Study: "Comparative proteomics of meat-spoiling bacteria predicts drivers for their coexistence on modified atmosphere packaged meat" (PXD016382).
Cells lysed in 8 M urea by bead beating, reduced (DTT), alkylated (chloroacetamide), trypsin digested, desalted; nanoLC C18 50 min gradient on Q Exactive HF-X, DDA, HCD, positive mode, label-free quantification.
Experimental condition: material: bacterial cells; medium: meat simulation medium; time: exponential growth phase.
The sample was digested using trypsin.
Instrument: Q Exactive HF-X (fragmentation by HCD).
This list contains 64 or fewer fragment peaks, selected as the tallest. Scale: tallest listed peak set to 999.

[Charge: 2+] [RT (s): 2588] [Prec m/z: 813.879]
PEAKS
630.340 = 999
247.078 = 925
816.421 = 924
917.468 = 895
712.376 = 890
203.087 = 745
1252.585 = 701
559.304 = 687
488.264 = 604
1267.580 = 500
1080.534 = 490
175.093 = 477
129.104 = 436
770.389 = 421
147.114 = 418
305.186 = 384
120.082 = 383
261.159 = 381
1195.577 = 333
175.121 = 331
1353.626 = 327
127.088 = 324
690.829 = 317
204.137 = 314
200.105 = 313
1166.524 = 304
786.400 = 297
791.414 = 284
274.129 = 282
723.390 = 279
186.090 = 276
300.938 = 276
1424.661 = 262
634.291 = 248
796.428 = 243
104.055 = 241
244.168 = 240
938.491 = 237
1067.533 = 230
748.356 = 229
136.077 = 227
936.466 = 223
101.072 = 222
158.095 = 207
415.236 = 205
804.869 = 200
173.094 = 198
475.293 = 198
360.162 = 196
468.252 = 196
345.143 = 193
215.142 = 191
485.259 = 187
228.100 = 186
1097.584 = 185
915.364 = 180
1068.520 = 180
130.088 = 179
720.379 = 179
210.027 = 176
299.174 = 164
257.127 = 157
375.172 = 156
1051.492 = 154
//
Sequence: AMATGDYTWAAGGQAR
Certainty: very high, 99%
Modifications: none; Chemical formula: C69H103N21O23S; Theoretical neutral mass: 1625.7256 Da; Matched intensity: 44%; Cleavages seen: 10 of 15; Precursor neutral mass: 1625.743 Da; Stretches of unproven order: A1-M2, G5-D6, G12-A15
Assignments: y1 at 175.12; y5 at 488.26; y6 at 559.30; y7 at 630.34; y8 at 816.42; y9 at 917.47; y10 at 1080.53; y12 at 1252.59; y13 at 1353.63; y14 at 1424.66; b2 at 203.09; b4 at 375.17; y1-NH3 at 158.10; a2 at 175.09; precursor-H2O++ at 804.87; int(AGG) at 186.09; int(AAG) at 200.11; int(GQA) at 257.13; int(ATGD) at 345.14; Imm-Q at 101.07; Imm-M at 104.06; Imm-Y at 136.08